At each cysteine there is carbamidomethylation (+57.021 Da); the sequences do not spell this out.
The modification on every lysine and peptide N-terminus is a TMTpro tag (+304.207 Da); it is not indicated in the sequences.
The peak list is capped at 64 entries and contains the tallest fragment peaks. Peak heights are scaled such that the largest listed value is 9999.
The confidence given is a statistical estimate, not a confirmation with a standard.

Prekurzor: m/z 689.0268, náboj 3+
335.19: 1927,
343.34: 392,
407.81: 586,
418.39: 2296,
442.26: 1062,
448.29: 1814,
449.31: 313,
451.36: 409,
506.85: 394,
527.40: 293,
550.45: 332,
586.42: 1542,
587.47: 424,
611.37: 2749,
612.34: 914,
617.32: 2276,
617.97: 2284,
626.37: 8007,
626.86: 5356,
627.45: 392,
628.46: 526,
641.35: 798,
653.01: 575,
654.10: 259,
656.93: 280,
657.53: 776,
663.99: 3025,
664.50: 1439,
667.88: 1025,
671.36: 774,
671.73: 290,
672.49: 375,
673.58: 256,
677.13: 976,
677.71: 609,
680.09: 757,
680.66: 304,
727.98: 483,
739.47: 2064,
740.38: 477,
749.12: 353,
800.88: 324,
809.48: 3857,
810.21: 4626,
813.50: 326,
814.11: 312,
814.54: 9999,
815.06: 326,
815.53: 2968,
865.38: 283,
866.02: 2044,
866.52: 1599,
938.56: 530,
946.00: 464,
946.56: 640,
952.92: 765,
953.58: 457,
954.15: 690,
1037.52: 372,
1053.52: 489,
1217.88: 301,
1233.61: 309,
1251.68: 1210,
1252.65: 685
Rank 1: LPAVEPTDQAQYLCR (prob. 99%)
PTMs: only the fixed ones
Theoretical neutral mass: 2064.0635 Da
Precursor mass error: -2.4 ppm
Matched intensity: 59%
Bonds covered: 11 of 14
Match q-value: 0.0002
Source protein: Basement membrane-specific heparan sulfate proteoglycan core protein (HSPG2, P98160)
Residues: 1920-1934
Observed mass: 2064.059 Da
What each peak is: 335.19 = y_2; 418.39 = b_1; 448.29 = y_3; 449.31 = y_3 isotope; 506.85 = b_7++; 527.40 = y_8++; 586.42 = b_3; 587.47 = b_3 isotope; 611.37 = y_4; 612.34 = y_4 isotope; 617.32 = y_10-H2O++; 626.37 = y_10++; 628.46 = b_9++; 657.53 = a_4; 663.99 = b_10++; 727.98 = b_11++; 739.47 = y_5; 809.48 = b_12++; 814.54 = b_5; 866.02 = b_13++; 938.56 = y_7; 946.00 = b_14++; 1053.52 = y_8; 1233.61 = y_10-H2O; 1251.68 = y_10; 1252.65 = y_10 isotope

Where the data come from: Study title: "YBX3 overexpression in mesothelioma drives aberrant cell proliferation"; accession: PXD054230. Species: Homo sapiens. Sample details: material: cultured cells; extract: OOPS interface (RNA-bound proteins); mixed conditions: mesothelioma patient-derived cell lines 7T, 8T, 13T and healthy primary control cells. Proteolytic enzyme: trypsin. Precursors were fragmented using CID; instrument: Orbitrap Fusion Lumos. Fragment masses are of low resolution, good to about 0.5 m/z.